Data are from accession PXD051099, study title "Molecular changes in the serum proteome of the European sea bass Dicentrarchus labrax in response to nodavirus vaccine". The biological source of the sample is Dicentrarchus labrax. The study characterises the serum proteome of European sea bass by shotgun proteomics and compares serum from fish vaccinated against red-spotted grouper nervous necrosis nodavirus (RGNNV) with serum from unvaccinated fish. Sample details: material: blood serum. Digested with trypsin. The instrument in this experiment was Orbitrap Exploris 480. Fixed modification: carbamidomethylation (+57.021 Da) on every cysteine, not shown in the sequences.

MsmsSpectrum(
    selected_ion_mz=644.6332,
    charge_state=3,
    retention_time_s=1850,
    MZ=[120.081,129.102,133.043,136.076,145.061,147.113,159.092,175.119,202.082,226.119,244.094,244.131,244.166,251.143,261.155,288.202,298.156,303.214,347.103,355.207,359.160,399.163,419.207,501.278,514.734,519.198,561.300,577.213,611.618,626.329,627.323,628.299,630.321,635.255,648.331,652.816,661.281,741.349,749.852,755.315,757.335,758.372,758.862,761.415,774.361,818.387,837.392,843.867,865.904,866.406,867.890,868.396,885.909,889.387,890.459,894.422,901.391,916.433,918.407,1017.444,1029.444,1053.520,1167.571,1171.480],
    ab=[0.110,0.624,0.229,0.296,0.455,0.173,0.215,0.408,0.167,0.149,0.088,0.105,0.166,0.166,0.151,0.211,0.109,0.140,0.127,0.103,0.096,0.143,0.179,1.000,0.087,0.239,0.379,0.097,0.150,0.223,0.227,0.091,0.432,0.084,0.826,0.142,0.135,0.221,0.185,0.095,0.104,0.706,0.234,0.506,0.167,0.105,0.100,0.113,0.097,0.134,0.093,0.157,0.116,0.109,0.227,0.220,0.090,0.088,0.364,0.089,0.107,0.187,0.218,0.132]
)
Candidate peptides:
1. SGGGGTPNHNYELSGSELR - 99%
Mods: none | Calculated monoisotopic mass: 1930.8769 Da | Precursor error: +0.4 ppm | Cleavages seen: 12 of 18 | From protein: Uncharacterized protein (LOC127362983, A0A8C4DQW5) | Location: 24-42 | Organism: Dicentrarchus labrax | Order not shown by the fragments: S1-G2, G5-N8, G15-E17
Annotation: 648.331: y6, 761.415: y7, 145.061: b2, 630.321: y6-H2O, 175.119: y1, 561.300: y5, 136.076: imm(Y), 890.459: y8, 894.422: y17 2+, 1167.571: y10, 288.202: y2, 1053.520: y9, 749.852: y13-NH3 2+, 202.082: b3, 399.163: b6-H2O, 652.816: y11 2+, 866.406: y16 2+ iso1, 1171.480: b12, 885.909: y17-NH3 2+, 244.131: y4-NH3 2+, 837.392: y15 2+, 865.904: y16 2+, 755.315: int PNHNYE